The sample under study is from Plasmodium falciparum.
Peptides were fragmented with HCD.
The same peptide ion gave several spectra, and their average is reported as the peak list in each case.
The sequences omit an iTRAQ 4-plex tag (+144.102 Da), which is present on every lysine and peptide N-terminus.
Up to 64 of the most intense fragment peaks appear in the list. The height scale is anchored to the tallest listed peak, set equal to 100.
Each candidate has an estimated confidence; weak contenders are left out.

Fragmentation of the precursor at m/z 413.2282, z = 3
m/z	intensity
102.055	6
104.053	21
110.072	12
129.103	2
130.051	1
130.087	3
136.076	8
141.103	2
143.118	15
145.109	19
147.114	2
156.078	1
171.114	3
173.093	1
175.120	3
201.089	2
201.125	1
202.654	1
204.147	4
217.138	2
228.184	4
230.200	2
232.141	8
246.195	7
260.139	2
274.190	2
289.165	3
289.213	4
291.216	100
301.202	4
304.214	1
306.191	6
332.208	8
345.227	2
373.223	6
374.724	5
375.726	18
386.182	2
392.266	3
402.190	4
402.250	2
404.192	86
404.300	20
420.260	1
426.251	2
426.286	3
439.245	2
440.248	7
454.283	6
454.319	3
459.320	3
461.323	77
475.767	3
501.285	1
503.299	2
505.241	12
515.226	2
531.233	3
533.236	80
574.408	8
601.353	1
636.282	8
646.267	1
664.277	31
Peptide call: SGDEMIGLK (prob. 99%)
Elemental formula: C47[13C]6H92N12[15N]2O17S
Calculated mass: 1236.6628 Da
Explained intensity: 77%
Cleavages seen: 8 of 8
Assigned peaks: 291.216 = y1, 404.192 = b3, 533.236 = b4, 461.323 = y3, 664.277 = b5, 104.053 = immonium M, 404.300 = y2, 145.109 = cleaved tag, 143.118 = internal IG-CO, 505.241 = a4, 232.141 = b1, 636.282 = a5, 574.408 = y4, 102.055 = immonium E, 204.147 = a1, 289.165 = b2, 171.114 = internal IG, 274.190 = y1-NH3, 515.226 = b4-H2O, 386.182 = b3-H2O, 646.267 = b5-H2O, 202.654 = y2++